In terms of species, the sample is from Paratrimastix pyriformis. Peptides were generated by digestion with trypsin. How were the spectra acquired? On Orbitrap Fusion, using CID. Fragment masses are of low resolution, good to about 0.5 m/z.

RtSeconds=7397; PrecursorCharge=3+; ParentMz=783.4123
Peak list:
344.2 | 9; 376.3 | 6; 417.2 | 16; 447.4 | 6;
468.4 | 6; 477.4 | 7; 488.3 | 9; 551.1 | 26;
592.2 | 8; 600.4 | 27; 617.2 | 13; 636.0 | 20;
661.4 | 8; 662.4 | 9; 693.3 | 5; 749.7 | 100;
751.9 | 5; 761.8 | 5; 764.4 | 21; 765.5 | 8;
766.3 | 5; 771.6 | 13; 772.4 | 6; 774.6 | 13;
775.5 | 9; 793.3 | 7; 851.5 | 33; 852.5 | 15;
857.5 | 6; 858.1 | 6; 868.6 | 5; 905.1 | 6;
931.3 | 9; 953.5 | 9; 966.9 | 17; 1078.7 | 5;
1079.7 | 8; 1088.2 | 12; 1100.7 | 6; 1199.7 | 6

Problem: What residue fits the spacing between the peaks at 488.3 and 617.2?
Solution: Gap 128.9: glutamate (E), residue mass 129.0.

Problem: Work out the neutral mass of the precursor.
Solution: Applying (m/z − 1.00728) × 3 yields 2347.215 Da.

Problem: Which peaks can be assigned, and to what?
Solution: y3 = 417.2 | y4 = 488.3 | y5 = 617.2 | y6 = 764.4 | y7 = 851.5 | b1 = 344.2 | b7 = 953.5 | b8 = 1100.7 | b9 = 1199.7 | b9²⁺ = 600.4 | b10²⁺ = 636.0 | b12²⁺ = 749.7 | b15²⁺ = 931.3 | b16²⁺ = 966.9 | b14-H2O²⁺ = 857.5 | y6 isotope = 765.5 | y7 isotope = 852.5

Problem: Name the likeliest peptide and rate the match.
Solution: [+229.1629]-NPPSNTLFVANLSFEANQR
How sure: 99%
Not ruled out: none

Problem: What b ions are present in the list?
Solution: b1, b7, b8, b9, b10, b12, b15 and b16.

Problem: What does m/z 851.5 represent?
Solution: At m/z 851.5: y7, corresponding to the last 7 residues (SFEANQR), charge 1+.

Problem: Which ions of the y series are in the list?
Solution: y3, y4, y5, y6 and y7.

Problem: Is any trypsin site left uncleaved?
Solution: Zero missed sites.